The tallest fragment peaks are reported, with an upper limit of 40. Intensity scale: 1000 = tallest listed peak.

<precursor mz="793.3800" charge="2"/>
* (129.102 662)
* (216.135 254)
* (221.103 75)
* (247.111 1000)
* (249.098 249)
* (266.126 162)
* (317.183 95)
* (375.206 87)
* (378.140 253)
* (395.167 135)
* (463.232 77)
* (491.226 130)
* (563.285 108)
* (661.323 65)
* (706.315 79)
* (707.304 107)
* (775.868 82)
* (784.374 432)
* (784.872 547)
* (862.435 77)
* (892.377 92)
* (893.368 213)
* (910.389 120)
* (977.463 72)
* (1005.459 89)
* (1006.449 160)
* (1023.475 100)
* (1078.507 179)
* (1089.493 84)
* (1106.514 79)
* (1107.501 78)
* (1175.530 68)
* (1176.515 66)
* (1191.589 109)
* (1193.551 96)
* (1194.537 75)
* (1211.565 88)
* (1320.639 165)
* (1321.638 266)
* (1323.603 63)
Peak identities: int. SK at 216.14; y2 at 247.11; b2-NH3 at 249.10; b2 at 266.13; int. TSK at 317.18; y3 at 375.21; b3-NH3 at 378.14; b3 at 395.17; b4-NH3 at 491.23; y5 at 563.29; b12-H2O++ at 661.32; b6-H2O at 706.32; b6-NH3 at 707.30; precursor-H2O++ at 784.37; precursor-NH3++ at 784.87; y8 at 862.44; b8-H2O at 892.38; b8-NH3 at 893.37; b8 at 910.39; y9 at 977.46; b9-H2O at 1005.46; b9-NH3 at 1006.45; b9 at 1023.48; y10 at 1078.51; b10-H2O at 1106.51; b10-NH3 at 1107.50; y11 at 1191.59; b11-H2O at 1193.55; b11-NH3 at 1194.54; b11 at 1211.57; y12 at 1320.64; b12-H2O at 1321.64
Peptide call: QHEITDGEITSKPM
Confidence in the match: confident
Modified residues: none; Elemental formula: C66H108N18O25S; Precursor error: +0.0 ppm; Share of listed intensity explained: 83%; Bonds covered: 9 of 13; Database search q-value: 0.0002; Species: Mus musculus; Observed mass: 1584.745 Da; Specificity: one end was not made by the enzyme

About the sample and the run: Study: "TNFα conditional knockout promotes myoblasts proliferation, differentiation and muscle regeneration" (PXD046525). This sample is of Mus musculus origin. enzyme=trypsin. Mass spectrometer: Orbitrap Exploris 480. Fragmentation method: HCD.